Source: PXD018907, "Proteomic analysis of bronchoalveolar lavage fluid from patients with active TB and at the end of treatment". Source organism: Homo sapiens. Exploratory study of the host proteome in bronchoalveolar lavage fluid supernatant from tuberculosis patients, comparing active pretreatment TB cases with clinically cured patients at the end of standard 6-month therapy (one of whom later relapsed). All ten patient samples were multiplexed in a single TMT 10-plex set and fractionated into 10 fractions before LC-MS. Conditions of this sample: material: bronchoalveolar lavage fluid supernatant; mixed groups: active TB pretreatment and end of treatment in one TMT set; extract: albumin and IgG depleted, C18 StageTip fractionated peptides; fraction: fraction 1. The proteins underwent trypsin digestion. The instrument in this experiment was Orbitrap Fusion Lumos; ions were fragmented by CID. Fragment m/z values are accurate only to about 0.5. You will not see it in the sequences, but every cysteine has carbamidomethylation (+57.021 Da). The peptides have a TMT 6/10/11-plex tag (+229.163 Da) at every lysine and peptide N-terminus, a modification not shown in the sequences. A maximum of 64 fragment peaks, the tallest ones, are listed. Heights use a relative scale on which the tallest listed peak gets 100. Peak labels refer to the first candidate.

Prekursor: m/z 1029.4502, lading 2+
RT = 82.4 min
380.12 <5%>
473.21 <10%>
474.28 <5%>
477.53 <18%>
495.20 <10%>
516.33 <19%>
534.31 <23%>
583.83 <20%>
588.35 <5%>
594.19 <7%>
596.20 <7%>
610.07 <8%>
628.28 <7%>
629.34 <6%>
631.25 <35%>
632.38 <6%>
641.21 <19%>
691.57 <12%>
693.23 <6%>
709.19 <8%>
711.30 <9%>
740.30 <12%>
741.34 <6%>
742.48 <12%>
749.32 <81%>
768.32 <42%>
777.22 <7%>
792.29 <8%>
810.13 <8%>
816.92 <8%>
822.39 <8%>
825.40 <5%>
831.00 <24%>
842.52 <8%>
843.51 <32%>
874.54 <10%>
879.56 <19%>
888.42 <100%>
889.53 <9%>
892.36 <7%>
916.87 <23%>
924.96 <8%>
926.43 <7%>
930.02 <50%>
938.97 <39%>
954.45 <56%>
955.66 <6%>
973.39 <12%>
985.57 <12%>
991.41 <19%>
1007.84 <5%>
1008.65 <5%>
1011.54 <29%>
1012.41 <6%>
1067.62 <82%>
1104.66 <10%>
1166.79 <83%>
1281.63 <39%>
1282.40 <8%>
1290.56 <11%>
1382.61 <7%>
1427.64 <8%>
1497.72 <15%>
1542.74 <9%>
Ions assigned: y6 (777.22) | y7 (892.36) | y8 (991.41) | y9 (1104.66) | y10 (1290.56) | y11 (1427.64) | y12 (1542.74) | b3 (516.33) | b4 (631.25) | b5 (768.32) | b6 (954.45) | b7 (1067.62) | b7++ (534.31) | b8 (1166.79) | b8++ (583.83) | b9 (1281.63) | b10 (1382.61) | b11 (1497.72) | b11++ (749.32) | b12++ (831.00) | b13++ (888.42) | b14++ (938.97) | y3-H2O (380.12) | y8-H2O (973.39) | a5 (740.30) | a6 (926.43) | b4 M+1 (632.38)
Suggested sequence: GNDDHWIVDTDYDTY (confident)
Modifications: only the fixed ones
Chemical formula: C88[13C]4H125N20[15N]O33
Error: +0.3 ppm
Backbone bonds with an ion: 12 of 14
Observed mass: 2056.886 Da
Peptide ends: one end was not made by the enzyme